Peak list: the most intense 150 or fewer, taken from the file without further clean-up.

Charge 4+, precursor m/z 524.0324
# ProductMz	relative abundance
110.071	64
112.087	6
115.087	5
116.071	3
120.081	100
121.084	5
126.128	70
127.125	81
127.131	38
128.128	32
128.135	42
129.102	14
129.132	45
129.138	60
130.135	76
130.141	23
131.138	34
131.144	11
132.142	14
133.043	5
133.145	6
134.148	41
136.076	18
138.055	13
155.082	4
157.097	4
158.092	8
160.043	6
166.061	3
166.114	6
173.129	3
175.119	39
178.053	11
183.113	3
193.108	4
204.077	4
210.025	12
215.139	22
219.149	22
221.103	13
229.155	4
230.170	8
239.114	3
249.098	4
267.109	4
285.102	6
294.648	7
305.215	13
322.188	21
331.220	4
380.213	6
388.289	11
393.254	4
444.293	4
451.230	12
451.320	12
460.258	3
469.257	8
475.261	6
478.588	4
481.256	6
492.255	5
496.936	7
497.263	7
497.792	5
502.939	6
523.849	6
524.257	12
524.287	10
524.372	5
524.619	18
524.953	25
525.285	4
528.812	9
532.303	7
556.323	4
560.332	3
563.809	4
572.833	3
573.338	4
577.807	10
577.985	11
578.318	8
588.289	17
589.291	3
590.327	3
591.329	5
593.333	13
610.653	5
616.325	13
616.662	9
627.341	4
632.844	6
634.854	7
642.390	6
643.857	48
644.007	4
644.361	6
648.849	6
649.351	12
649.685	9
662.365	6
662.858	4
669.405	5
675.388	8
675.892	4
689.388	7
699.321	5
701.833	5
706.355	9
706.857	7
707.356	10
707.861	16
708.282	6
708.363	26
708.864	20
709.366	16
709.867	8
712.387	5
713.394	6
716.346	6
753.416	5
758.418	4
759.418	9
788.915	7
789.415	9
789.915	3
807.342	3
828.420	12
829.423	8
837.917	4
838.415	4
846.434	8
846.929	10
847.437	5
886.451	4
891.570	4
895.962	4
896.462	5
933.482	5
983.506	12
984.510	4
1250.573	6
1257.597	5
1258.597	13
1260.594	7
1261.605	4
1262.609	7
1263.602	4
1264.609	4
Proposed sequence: FVDC(+57.02)RK(+304.21)PGLQHEFR
Probability correct: 99%
Monoisotopic mass: 2092.0961 Da
Precursor mass error: +2.1 ppm
Cleavages seen: 11 of 13
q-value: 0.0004
Protein match: WD repeat-containing protein 81 (Wdr81, Q5ND34)
Residues: 1759-1772
Protein's organism: Mus musculus
Stretches of unproven order: C4-K6
Fragment matches:
175.119	y1 +R
322.188	y2 +F
451.230	y3 +E
588.289	y4 +H
294.648	y4++
716.346	y5 +Q
886.451	y7 +GL
983.506	y8 +P
492.255	y8++
577.985	y11+++ +C(+57.02)RK(+304.21)
616.325	y12+++ +D
649.351	y13+++ +V
632.844	b8++
689.388	b9++ +L
753.416	b10++ +Q
158.092	y1-NH3
699.321	y5-NH3
219.149	a2
110.071	immonium H
112.087	immonium R-NH3
120.081	immonium F
133.043	immonium C(cam)
305.215	whole tag
126.128	reporter ion
127.125	reporter ion
127.131	reporter ion
128.128	reporter ion
128.135	reporter ion
129.132	reporter ion
129.138	reporter ion
130.135	reporter ion
130.141	reporter ion
131.138	reporter ion
131.144	reporter ion
132.142	reporter ion
133.145	reporter ion
134.148	reporter ion
121.084	immonium F isotope
578.318	y11+++ isotope
589.291	y4 isotope
616.662	y12+++ isotope
649.685	y13+++ isotope
984.510	y8 isotope

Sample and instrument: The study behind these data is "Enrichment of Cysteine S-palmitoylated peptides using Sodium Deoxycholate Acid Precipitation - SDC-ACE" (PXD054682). The study's record names Acyrthosiphon pisum and Mus musculus. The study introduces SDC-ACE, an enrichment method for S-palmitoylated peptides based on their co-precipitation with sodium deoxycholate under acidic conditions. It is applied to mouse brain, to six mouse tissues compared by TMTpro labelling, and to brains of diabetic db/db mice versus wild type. Carbonate membrane enrichment, NEM blocking of free cysteines, Lys-C/trypsin digestion, TMTpro labelling, SDC acid precipitation, DTT de-palmitoylation and iodoacetamide alkylation, high-pH RP fractionation into 20 fractions; nanoLC C18, Orbitrap Exploris 480, HCD. The sample: material: tissue membrane protein fraction (pooled TMT mix of six tissues); tmt channels: kidney, heart, brain, liver, brown adipose tissue, white adipose tissue (2 replicates each), tissue mixture; extract: SDC-ACE enriched de-palmitoylated peptides; method: TMTpro labelling, high pH RP fractionation, Orbitrap Exploris 480, HCD; fraction: high pH fraction 05. Peptides were generated by digestion with trypsin. Peptide fragmentation: HCD.